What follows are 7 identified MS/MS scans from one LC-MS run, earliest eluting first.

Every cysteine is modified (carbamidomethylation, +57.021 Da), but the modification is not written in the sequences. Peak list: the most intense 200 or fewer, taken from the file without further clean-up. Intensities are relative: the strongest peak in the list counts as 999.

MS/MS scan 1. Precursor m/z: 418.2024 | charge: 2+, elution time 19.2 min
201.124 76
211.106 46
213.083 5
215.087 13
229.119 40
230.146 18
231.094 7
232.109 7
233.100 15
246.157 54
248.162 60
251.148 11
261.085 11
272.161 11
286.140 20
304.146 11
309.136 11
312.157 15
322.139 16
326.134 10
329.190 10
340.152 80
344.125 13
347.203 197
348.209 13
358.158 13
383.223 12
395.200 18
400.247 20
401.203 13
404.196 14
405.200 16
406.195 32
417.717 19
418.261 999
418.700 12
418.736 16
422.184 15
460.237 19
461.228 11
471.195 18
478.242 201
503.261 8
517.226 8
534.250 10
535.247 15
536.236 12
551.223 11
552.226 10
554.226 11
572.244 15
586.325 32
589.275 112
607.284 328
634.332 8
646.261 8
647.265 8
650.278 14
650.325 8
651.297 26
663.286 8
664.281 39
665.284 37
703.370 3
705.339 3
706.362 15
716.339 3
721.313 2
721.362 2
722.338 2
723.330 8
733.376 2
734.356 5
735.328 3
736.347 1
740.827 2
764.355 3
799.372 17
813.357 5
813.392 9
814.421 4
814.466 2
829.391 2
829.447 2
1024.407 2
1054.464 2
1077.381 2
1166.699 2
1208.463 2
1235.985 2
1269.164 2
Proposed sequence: EVEMTAR (98%)
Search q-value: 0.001
Assignments: y2 (246.157) | y3 (347.203) | y4 (478.242) | y5 (607.284) | y5++ (304.146) | y6 (706.362) | b2 (229.119) | b3 (358.158) | y3-H2O (329.190) | y4-H2O (460.237) | y5-H2O (589.275) | b2-H2O (211.106) | b3-H2O (340.152) | b4-H2O (471.195) | b5-H2O (572.244) | a2 (201.124) | y3 iso1 (348.209)

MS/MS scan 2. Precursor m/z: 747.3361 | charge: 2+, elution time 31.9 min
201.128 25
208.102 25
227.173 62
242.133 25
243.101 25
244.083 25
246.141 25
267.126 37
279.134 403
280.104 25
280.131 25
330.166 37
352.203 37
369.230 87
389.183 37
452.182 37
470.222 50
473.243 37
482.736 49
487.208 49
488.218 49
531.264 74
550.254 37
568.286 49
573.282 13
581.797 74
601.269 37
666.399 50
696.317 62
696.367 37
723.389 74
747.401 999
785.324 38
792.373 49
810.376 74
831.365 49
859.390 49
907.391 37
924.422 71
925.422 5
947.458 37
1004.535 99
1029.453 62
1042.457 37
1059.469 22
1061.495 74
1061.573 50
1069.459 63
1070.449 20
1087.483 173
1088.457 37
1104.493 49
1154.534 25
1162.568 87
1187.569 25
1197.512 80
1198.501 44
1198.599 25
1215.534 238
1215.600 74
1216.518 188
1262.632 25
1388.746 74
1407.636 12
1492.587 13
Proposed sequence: EVTTHQNNYQPY (90%)
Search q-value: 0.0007
Assignments: y2 (279.134) | b3 (330.166) | b7 (810.376) | b8 (924.422) | b9 (1087.483) | b10 (1215.534) | y3-H2O (389.183) | b8-NH3 (907.391) | b9-NH3 (1070.449) | b8 iso1 (925.422)

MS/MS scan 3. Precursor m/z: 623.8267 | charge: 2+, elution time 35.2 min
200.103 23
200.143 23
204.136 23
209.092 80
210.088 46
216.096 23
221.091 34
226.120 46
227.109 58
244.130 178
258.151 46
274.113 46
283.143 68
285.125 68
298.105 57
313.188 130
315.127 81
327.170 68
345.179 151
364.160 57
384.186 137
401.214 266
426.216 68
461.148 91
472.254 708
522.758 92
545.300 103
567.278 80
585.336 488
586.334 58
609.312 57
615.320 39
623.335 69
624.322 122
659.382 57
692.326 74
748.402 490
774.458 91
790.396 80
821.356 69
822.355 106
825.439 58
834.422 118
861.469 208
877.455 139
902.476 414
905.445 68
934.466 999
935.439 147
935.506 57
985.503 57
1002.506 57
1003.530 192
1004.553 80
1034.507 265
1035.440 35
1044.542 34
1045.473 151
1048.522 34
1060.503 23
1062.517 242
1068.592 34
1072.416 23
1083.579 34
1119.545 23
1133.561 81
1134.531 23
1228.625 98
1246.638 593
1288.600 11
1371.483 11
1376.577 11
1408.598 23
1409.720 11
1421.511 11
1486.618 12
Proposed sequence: LAQGEYIAPER (99%)
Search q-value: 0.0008
Assignments: y3 (401.214) | y4 (472.254) | y5 (585.336) | y6 (748.402) | y7 (877.455) | y8 (934.466) | y9 (1062.517) | y10 (1133.561) | y10++ (567.278) | b3 (313.188) | y3-NH3 (384.186) | y9-H2O++ (522.758) | p-NH3++ (615.320) | p (1246.638) | int AQ (200.103) | y5 iso1 (586.334)

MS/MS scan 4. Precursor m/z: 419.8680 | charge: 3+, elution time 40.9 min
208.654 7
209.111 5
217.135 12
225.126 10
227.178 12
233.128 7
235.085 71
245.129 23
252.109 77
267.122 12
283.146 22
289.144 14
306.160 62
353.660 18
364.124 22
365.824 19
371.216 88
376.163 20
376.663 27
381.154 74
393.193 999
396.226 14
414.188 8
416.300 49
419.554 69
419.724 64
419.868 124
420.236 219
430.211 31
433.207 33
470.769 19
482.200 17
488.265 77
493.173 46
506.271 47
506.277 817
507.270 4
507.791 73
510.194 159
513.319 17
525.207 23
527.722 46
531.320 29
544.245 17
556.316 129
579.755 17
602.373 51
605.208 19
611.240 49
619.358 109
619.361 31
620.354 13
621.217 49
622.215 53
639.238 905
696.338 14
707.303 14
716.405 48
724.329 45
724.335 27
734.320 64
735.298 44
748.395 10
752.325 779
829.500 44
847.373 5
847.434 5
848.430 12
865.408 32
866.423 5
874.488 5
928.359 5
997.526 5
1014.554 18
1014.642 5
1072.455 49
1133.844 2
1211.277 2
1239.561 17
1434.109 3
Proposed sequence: NHEEELLSMR (98%)
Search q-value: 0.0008
Assignments: y2 (306.160) | y3 (393.193) | y4 (506.277) | y5 (619.361) | b2 (252.109) | b3 (381.154) | b4 (510.194) | b5 (639.238) | b6 (752.325) | b6++ (376.663) | b7 (865.408) | b7++ (433.207) | y3-NH3 (376.163) | y4-H2O (488.265) | y4-NH3++ (245.129) | b2-NH3 (235.085) | b3-NH3 (364.124) | b4-NH3 (493.173) | b5-NH3 (622.215) | b6-H2O (734.320) | b6-NH3 (735.298) | a4 (482.200) | a5 (611.240) | a6 (724.329) | p+++ (419.868) | int LL (227.178)

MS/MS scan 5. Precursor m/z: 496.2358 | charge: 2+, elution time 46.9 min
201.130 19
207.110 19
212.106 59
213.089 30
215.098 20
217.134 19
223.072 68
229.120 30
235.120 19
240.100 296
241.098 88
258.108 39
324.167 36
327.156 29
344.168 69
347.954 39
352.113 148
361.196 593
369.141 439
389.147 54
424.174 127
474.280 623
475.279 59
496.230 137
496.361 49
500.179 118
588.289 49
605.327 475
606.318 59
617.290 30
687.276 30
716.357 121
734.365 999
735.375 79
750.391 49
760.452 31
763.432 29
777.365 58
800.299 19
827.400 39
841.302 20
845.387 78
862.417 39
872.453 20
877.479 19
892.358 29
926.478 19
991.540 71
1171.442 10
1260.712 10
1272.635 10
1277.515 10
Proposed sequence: EQEMLWR (99%)
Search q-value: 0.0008
Assignments: y2 (361.196) | y3 (474.280) | y4 (605.327) | y5 (734.365) | y6 (862.417) | b2 (258.108) | y2-NH3 (344.168) | y4-NH3 (588.289) | y5-H2O (716.357) | y6-NH3 (845.387) | b2-H2O (240.100) | b3-H2O (369.141) | b4-H2O (500.179) | int QEM (389.147) | y3 iso1 (475.279) | y5 iso1 (735.375)

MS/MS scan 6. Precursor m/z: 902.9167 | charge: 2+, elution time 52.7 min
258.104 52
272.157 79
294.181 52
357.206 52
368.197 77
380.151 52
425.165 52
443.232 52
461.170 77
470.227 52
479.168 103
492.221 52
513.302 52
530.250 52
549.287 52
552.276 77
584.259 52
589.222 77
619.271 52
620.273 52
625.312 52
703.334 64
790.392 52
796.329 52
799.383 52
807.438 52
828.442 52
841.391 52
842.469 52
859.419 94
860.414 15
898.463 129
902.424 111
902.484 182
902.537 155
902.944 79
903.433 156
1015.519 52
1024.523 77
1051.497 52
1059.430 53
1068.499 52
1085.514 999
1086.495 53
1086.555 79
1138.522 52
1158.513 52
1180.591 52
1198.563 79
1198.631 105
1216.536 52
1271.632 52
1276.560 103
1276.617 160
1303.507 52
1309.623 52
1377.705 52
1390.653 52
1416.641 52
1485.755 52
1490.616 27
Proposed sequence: DDFTQIPEGVNGVEER (90%)
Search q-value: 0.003
Assignments: y6 (703.334) | y8 (859.419) | y10 (1085.514) | b4 (479.168) | b11 (1216.536) | y11-H2O (1180.591) | y12-NH3 (1309.623) | b5-H2O (589.222)

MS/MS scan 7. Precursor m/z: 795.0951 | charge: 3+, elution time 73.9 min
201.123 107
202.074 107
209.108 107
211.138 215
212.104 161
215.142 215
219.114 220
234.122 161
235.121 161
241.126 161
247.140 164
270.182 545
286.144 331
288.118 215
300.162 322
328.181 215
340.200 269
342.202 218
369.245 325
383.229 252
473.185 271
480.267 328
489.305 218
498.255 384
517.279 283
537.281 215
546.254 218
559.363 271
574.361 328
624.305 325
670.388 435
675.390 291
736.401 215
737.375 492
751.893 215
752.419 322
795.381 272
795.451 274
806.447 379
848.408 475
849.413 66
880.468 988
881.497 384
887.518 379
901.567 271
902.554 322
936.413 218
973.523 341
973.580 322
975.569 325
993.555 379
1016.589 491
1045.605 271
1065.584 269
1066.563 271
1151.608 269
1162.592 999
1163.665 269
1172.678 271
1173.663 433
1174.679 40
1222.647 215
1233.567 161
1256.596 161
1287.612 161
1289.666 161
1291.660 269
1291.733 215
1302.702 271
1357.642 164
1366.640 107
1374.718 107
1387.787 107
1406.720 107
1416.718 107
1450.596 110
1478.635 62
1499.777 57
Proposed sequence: LPATPLTADIVEPSIQLTDNFK (90%)
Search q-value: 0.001
Assignments: y5 (624.305) | y6 (737.375) | y10 (1162.592) | y11 (1291.660) | y13++ (752.419) | b4 (383.229) | b9 (880.468) | b10 (993.555) | y7-NH3 (848.408) | b10-H2O (975.569) | int TAD (288.118) | int IVE (342.202) | int PLTAD (498.255) | y7-NH3 iso1 (849.413)

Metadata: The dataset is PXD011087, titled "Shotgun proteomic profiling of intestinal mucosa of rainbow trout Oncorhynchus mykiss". The origin of the sample is Oncorhynchus mykiss. Posterior intestinal mucosa scraped, pooled from 3 fish, lysed in urea/thiourea/CHAPS buffer, FASP digestion with trypsin/Lys-C, iRT peptides spiked; microflow C18 LC on TripleTOF 5600+, information-dependent acquisition (Top-40) for library, SWATH for quantification. Cleaved with trypsin. The peptides were measured on TripleTOF 5600.